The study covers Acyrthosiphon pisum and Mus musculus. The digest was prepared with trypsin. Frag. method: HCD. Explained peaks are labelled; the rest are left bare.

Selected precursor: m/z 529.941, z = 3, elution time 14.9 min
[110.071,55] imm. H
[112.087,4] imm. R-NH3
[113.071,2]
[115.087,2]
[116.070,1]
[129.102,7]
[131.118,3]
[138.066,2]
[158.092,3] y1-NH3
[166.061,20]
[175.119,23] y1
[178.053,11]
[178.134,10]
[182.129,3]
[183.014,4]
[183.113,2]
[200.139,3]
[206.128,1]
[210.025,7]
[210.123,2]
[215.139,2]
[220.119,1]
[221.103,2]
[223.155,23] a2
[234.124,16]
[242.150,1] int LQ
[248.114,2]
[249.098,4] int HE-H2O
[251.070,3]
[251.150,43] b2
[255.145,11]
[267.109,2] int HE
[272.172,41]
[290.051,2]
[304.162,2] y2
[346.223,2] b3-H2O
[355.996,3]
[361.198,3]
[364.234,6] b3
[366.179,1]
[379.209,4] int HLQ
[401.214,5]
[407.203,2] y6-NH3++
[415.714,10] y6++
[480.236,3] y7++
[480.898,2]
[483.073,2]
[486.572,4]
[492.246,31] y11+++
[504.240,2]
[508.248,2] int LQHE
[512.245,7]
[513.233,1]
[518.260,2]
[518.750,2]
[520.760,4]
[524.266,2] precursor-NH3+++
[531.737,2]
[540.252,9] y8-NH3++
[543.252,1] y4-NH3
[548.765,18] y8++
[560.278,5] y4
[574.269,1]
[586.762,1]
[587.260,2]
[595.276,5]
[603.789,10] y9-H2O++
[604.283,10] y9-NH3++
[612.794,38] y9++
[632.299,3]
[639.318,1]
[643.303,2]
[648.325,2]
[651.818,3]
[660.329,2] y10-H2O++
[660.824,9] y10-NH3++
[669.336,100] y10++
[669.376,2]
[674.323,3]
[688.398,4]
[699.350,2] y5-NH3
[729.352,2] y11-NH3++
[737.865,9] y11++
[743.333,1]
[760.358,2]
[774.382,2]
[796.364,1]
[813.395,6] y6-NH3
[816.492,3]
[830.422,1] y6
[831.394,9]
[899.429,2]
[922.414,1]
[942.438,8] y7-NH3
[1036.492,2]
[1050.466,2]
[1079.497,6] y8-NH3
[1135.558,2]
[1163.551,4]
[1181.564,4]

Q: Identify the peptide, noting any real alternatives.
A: LHLQHENRQQER
Chance of being right: 99%